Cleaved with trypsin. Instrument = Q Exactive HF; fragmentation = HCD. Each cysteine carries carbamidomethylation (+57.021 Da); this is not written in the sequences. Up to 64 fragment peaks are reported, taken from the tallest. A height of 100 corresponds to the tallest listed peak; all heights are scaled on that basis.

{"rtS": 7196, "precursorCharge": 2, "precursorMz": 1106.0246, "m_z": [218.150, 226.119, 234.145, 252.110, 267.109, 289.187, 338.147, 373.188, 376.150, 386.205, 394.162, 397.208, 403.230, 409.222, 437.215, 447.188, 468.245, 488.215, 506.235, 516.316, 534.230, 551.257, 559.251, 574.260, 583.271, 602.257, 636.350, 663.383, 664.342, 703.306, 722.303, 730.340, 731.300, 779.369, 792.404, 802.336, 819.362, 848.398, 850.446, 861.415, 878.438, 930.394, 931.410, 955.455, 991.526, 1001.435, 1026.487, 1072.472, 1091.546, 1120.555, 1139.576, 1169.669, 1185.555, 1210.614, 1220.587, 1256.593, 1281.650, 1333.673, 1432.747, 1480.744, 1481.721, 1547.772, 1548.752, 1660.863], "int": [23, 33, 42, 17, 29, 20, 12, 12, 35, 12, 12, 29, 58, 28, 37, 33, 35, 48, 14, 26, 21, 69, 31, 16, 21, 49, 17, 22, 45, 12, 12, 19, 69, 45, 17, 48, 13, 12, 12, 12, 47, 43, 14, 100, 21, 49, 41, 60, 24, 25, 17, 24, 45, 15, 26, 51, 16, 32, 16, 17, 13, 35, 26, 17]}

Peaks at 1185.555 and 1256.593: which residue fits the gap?
The residue matching the gap of 71.038 is alanine (A), residue mass 71.037.

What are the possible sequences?
(+42.01)-SYTAHEAQAALAPQFDAYSK
Assignment confidence: 99%
Alternative assignments: none in contention

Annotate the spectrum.
955.455 is y8 | 731.300 is b6 | 1072.472 is b10 | 1256.593 is b12 | 1001.435 is b9 | 602.257 is b5 | 488.215 is int. PQFD | 802.336 is b7 | 1185.555 is b11 | 930.394 is b8 | 234.145 is y2 | 1026.487 is y9 | 376.150 is b3-H2O | 468.245 is y4 | 447.188 is b4-H2O | 226.119 is int. PQ | 559.251 is int. PQFDA | 397.208 is y3 | 267.109 is int. HE | 583.271 is y5 | 730.340 is y6 | 1480.744 is y14 | 1139.576 is y10 | 1281.650 is y12 | 574.260 is a5 | 1210.614 is y11 | 703.306 is a6 | 338.147 is int. AHE | 373.188 is int. PQF | 394.162 is b3
Likely co-fragmented peptide: LGEHNIDVLEGNEQFINAAK [z=2] - 218.150 is y2 | 289.187 is y3 | 403.230 is y4 | 437.215 is b4 | 516.316 is y5 | 551.257 is b5 | 663.383 is y6 | 664.342 is b6 | 779.369 is b7 | 878.438 is b8 | 991.526 is b9 | 1091.546 is y10 | 1220.587 is y11 | 1333.673 is y12 | 1432.747 is y13 | 1547.772 is y14 | 1660.863 is y15